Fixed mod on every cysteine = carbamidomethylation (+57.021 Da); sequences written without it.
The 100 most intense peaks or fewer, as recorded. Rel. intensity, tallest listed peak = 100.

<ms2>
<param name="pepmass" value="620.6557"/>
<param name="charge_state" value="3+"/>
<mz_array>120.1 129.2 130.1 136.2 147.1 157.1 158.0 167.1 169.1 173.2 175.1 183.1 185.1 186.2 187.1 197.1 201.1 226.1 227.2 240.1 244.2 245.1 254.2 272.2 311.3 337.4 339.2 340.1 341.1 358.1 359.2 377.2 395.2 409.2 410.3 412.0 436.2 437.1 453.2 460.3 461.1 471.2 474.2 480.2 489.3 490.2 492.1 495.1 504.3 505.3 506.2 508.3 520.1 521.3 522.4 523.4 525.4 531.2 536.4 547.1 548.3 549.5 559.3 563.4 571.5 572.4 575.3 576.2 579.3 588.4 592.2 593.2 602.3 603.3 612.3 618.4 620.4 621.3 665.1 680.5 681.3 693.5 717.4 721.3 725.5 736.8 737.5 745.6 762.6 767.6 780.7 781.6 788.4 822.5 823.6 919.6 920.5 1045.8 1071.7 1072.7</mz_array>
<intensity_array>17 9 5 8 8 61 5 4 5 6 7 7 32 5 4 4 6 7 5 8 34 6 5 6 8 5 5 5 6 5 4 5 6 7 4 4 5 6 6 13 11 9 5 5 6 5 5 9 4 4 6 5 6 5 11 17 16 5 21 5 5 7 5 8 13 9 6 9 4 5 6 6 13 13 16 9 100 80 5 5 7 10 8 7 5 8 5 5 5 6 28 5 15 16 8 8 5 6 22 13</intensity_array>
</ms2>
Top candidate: ALSSGGSITS(ph)PPLSPALPK (0.65); else ALSSGGS(ph)ITSPPLSPALPK (0.15); else ALSSGGSIT(ph)SPPLSPALPK (0.10)
The fragments leave the site open.
Protein match: GRB10-interacting GYF protein 2 (GIGYF2, Q6Y7W6) | Organism: Homo sapiens | Observed mass: 1858.945 Da
Ions assigned for the first candidate: 147.1 -> y1; 244.2 -> y2; 525.4 -> y5; 612.3 -> y6; 725.5 -> y7; 822.5 -> y8; 919.6 -> y9; 460.3 -> y9²⁺; 185.1 -> b2; 272.2 -> b3; 359.2 -> b4; 129.2 -> y1-H2O; 226.1 -> y2-H2O; 339.2 -> y3-H2O; 167.1 -> b2-H2O; 341.1 -> b4-H2O; 559.3 -> b12-H2O²⁺; 157.1 -> a2; 471.2 -> b10²⁺ or b11-H3PO4²⁺; 588.4 -> precursor-H3PO4³⁺; 823.6 -> y8+i; 920.5 -> y9+i

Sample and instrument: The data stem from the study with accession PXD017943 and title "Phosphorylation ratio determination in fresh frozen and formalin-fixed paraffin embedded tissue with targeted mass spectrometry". Species of origin: Homo sapiens. Conditions of this sample: material: fresh frozen brain tissue; clinical group: normal brain. Instrument of acquisition: Orbitrap Fusion Lumos. Fragments were measured at unit resolution, so match them within 0.5 m/z.